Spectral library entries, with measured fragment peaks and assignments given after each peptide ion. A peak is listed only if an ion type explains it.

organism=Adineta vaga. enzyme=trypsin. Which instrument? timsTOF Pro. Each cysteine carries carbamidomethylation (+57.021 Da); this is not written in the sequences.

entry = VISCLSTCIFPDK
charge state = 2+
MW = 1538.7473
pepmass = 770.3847
│ m/z │ intensité │ attribution │
│ 359.19 │ 484 │ y3 │
│ 442.21 │ 95 │ b4-H2O │
│ 448.19 │ 84 │ int SCLS │
│ 460.22 │ 70 │ b4 │
│ 474.24 │ 82 │ int ISCL │
│ 488.25 │ 136 │ y4-H2O │
│ 506.26 │ 556 │ y4 │
│ 545.31 │ 73 │ a5 │
│ 573.30 │ 109 │ b5 │
│ 619.35 │ 94 │ y5 │
│ 620.80 │ 125 │ y10(2+) │
│ 655.29 │ 79 │ y11-H2O(2+) │
│ 660.33 │ 86 │ b6 │
│ 743.38 │ 105 │ b7-H2O │
│ 761.38 │ 133 │ b7 │
│ 779.36 │ 73 │ y6 │
│ 880.42 │ 283 │ y7 │
│ 967.45 │ 833 │ y8 │
│ 1080.54 │ 206 │ y9 │
│ 1240.57 │ 277 │ y10 │
│ 1327.60 │ 999 │ y11 │
Match confidence: 99%